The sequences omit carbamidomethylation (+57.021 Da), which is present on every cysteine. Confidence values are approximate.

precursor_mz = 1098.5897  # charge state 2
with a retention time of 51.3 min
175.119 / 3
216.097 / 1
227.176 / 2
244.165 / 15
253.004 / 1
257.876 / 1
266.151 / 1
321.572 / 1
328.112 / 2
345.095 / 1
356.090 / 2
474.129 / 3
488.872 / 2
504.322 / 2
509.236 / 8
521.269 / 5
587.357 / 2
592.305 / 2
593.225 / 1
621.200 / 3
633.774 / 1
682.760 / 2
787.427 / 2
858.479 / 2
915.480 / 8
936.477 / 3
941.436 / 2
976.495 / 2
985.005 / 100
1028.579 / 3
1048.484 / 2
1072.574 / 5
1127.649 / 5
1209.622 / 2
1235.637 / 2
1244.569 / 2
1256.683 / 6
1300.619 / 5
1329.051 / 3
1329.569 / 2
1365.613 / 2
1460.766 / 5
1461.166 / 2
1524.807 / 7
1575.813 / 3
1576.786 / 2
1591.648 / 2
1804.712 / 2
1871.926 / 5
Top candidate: LLPPAQDGFEVLGAAELEAVR picked at isotope +1 0.90
Modified residues: none | Monoisotopic mass: 2194.1634 Da | Matched intensity: 65% | Species: Homo sapiens | Neutral mass: 2195.165 Da (M+1 peak) | Stretches of unproven order: P4-Q6, G8-F9, A15-E16, L17-V20
Matched peaks: 175.12 = y1, 227.18 = b2, 266.15 = int. PPA, 509.24 = int. PPAQD, 587.36 = y5, 787.43 = y7, 858.48 = y8, 915.48 = y9, 936.48 = y18²⁺, 976.50 = y19-NH3²⁺, 985.01 = y19²⁺, 1028.58 = y10, 1127.65 = y11, 1256.68 = y12, 1460.77 = y14, 1575.81 = y15, 1871.93 = y18

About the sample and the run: Source species: Homo sapiens. The sample: run type: fraction series; strain: Hep3B; material: cells; health: hepatocellular carcinoma; method: Q Exactive, data-dependent LC-MS/MS; fraction: fraction 9. Fragmentation technique: HCD.